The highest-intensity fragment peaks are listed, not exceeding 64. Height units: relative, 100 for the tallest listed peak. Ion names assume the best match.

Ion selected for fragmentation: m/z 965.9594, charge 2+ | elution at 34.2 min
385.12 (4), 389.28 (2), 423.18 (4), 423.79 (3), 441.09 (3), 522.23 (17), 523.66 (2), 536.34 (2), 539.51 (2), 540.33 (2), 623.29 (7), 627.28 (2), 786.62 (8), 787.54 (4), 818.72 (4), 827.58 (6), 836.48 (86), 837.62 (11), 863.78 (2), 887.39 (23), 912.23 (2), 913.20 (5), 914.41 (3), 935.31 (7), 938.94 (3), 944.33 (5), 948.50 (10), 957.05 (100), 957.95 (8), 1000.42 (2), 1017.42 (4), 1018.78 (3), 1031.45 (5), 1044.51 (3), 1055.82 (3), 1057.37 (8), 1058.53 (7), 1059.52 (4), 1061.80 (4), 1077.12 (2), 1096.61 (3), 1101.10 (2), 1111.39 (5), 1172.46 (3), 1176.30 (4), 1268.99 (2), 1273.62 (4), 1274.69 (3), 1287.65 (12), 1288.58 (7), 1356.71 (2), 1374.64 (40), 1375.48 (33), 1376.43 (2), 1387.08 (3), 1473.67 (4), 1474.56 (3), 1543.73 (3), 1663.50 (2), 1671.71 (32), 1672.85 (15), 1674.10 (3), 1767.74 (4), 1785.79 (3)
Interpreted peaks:
389.28	y3
536.34	y4
623.29	y5
887.39	y7
1000.42	y8
1057.37	y9
1172.46	y10
1287.65	y11
1374.64	y12
1473.67	y13
836.48	y15^2
1044.51	b10
1356.71	y12-18
1785.79	y16-17
441.09	b4-17
540.33	b5-17
627.28	b6-17
913.20	b9-18
1767.74	b16-17
1671.71	y15 or b15
957.05	p-18^2
1288.58	y11 isotope
1375.48	y12 isotope
1474.56	y13 isotope
Putative peptide: QMPTVSDDGLTYSFELK - very high, 99%
PTMs: none | Mass error: +0.6 ppm | Intensity explained: 67% | Bonds covered: 11 of 16

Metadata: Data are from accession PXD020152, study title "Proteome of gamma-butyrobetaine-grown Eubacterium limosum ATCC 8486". The origin of the sample is Eubacterium limosum. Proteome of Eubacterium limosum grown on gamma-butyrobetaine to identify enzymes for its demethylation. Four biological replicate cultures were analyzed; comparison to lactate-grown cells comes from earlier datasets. Digestion was done with trypsin. Spectra were acquired on Orbitrap Fusion. The fragment scans are low resolution (about ±0.5 m/z).